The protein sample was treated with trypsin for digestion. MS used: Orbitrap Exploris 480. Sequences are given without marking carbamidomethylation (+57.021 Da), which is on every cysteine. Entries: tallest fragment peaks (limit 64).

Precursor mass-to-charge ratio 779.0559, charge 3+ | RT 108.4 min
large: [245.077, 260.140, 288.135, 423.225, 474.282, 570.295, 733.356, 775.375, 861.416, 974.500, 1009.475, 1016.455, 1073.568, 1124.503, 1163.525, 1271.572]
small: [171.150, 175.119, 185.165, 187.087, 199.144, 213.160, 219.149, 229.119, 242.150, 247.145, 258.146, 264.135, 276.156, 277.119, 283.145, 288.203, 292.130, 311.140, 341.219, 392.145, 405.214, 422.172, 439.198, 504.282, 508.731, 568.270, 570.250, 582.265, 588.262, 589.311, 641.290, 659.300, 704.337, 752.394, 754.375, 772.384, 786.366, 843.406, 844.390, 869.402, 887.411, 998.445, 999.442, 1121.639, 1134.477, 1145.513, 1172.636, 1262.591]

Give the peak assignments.
276.156 -> y2; 423.225 -> y3; 570.295 -> y4; 733.356 -> y5; 861.416 -> y6; 974.500 -> y7; 1073.568 -> y8; 1172.636 -> y9; 588.262 -> b5; 659.300 -> b6; 772.384 -> b7; 887.411 -> b8; 1016.455 -> b9; 508.731 -> b9(2+); 1163.525 -> b10; 582.265 -> b10(2+); 1262.591 -> b11; 258.146 -> y2-H2O; 405.214 -> y3-H2O; 843.406 -> y6-H2O; 844.390 -> y6-NH3; 570.250 -> b5-H2O; 641.290 -> b6-H2O; 754.375 -> b7-H2O; 869.402 -> b8-H2O; 998.445 -> b9-H2O; 1145.513 -> b10-H2O; 171.150 -> internal-VV-CO; 185.165 -> internal-VI-CO; 199.144 -> internal-VV; 213.160 -> internal-VI; 219.149 -> internal-FV-CO; 229.119 -> internal-ID; 242.150 -> internal-IQ; 245.077 -> internal-DE; 247.145 -> internal-FV; 264.135 -> internal-QY-CO; 277.119 -> internal-EF; 283.145 -> internal-YF-CO; 292.130 -> internal-QY; 311.140 -> internal-YF; 341.219 -> internal-VIQ; 392.145 -> internal-DEF; 439.198 -> internal-QYF; 504.282 -> internal-VIQY; 999.442 -> b9-H2O+i

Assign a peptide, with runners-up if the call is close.
ETNKDAIDEFVVIQYFFEK (near certain, 99%)

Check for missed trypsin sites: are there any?
Yes: after K4 (1 in all).